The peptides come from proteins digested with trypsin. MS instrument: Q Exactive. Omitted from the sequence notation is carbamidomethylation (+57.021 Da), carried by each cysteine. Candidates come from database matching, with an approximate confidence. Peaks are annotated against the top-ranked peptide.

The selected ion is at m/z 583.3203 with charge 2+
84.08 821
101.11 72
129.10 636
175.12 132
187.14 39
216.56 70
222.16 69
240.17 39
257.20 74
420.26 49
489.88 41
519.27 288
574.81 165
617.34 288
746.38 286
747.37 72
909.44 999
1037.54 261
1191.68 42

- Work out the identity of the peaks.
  {"175.12": "y1", "617.34": "y6", "746.38": "y7", "909.44": "y8", "1037.54": "y9", "519.27": "y9 2+", "257.20": "b2", "420.26": "b3", "240.17": "b2-NH3", "101.11": "a1", "574.81": "parent-NH3 2+", "84.08": "immonium K-NH3"}

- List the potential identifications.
  KKYEGGQSIR (firm, 99%)

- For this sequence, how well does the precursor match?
  theoretical_mz=583.3198; error=+0.8 ppm.